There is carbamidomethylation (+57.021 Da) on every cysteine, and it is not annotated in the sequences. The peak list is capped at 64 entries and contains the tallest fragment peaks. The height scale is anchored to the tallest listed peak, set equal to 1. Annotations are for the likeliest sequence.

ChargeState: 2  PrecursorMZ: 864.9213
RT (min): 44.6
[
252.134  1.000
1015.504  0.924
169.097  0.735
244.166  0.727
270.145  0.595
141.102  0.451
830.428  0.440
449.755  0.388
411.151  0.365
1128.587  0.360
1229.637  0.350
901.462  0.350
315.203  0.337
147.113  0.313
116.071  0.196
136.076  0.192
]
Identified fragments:
mz,ion
141.102,PA-CO internal
147.113,y1
169.097,PA internal
244.166,y2
252.134,PAT-H2O internal
270.145,PAT internal
315.203,y3
411.151,b4-H2O
830.428,y8
901.462,y9
1015.504,y10
1128.587,y11
1229.637,y12
Candidate sequences:
1. ESDPATINAATDLDAPK	99%
Modified residues: none
Chemical formula: C72H117N19O30
Explained intensity: 90%
Backbone bonds with an ion: 8 of 16
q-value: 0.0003
Protein: Tenascin (TNC, A0A3Q2HD92)
Residues: 973-989
Species: Equus caballus
Measured neutral mass: 1727.828 Da

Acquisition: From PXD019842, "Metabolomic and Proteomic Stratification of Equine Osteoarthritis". Material from Equus caballus was analysed. The enzyme used for digestion was trypsin. Acquisition was done on Q Exactive.